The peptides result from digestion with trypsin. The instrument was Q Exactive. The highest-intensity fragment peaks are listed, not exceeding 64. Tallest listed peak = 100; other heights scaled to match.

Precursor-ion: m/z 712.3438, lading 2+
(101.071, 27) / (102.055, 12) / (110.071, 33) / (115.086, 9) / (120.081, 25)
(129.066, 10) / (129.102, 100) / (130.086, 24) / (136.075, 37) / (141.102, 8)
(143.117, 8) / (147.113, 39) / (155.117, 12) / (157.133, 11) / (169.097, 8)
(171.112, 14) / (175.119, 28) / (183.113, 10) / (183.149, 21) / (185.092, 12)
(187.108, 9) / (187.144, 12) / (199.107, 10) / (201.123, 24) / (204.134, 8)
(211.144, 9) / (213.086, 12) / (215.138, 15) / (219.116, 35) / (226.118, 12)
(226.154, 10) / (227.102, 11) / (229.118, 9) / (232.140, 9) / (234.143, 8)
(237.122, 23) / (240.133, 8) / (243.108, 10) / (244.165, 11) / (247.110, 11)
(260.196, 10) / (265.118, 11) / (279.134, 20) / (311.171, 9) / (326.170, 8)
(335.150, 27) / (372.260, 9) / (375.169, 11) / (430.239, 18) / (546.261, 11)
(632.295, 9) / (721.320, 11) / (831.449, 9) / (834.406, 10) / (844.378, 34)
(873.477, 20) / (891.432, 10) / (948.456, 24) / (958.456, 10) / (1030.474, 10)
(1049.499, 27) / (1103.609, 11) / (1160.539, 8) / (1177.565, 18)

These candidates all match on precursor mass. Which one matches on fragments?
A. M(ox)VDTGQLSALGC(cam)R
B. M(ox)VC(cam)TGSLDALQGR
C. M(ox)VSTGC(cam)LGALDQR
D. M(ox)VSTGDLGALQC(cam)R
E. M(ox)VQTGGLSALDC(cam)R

E = M(ox)VQTGGLSALDC(cam)R.

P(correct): 90%
Assignments: imm Q = 101.071; y1 = 175.119; b2-CH4SO = 183.113; a2 = 219.116; b2 = 247.110; b3-CH4SO = 311.171; y2 = 335.150; b3 = 375.169; y6 = 721.320; y7 = 834.406; b9-NH3 = 844.378; y8 = 891.432; y9 = 948.456; y10 = 1049.499; y11-NH3 = 1160.539; y11 = 1177.565